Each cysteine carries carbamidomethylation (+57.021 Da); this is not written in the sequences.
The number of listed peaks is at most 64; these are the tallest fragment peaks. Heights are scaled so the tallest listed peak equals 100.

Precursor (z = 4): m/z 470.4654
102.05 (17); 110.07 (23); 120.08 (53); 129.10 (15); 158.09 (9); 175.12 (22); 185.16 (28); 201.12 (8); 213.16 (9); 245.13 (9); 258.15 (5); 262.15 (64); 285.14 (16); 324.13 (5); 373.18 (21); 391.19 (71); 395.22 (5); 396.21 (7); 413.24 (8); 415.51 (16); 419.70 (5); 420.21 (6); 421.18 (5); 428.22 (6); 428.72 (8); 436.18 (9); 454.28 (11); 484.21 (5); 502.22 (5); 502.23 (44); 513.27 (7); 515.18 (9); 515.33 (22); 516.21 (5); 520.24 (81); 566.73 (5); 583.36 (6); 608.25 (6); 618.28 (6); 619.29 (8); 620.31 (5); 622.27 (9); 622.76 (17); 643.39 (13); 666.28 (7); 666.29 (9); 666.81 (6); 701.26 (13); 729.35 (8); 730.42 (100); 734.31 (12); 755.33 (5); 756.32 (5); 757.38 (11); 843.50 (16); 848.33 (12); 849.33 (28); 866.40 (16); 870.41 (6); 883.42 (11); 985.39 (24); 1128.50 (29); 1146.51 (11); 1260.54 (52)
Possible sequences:
1) KFHFADHFDDVEESR (prob. 0.90)
Modified residues: none
Formula: C84H115N23O27
Precursor error: -0.4 ppm
Intensity explained: 48%
Bond coverage: 6 of 14
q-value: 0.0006
Source protein: SD17909p (Cnx99A, Q86P47)
Protein's organism: Drosophila melanogaster
Observed mass: 1877.832 Da
Residues the ladder does not order: K1-H7, F8-D10
Peak assignments:
102.05: imm(E)
110.07: imm(H)
120.08: imm(F)
158.09: y1-NH3
175.12: y1
245.13: y2-NH3
262.15: y2
285.14: int(FH)
324.13: int(ADH)
373.18: y3-H2O
391.19: y3
395.22: b3-H2O
502.23: y4-H2O
520.24: y4
622.27: b10-NH3 2+
866.40: b7-NH3
883.42: b7
1260.54: b10

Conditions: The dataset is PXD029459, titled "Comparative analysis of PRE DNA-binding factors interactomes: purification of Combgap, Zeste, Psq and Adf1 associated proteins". The sample originates from Drosophila melanogaster. S2 nuclear extract immunoprecipitated with antibody-coupled protein A Sepharose, SDS elution, TCA precipitation, SDC reduction/alkylation, trypsin digestion, SDB-RPS StageTip cleanup; nanoLC C18 reverse phase, Orbitrap Fusion Lumos, DDA with HCD. The sample: strain: S2 cells; material: nuclear extract; extract: immunoprecipitation eluate. The digest was prepared with trypsin. Instrument: Orbitrap Fusion Lumos.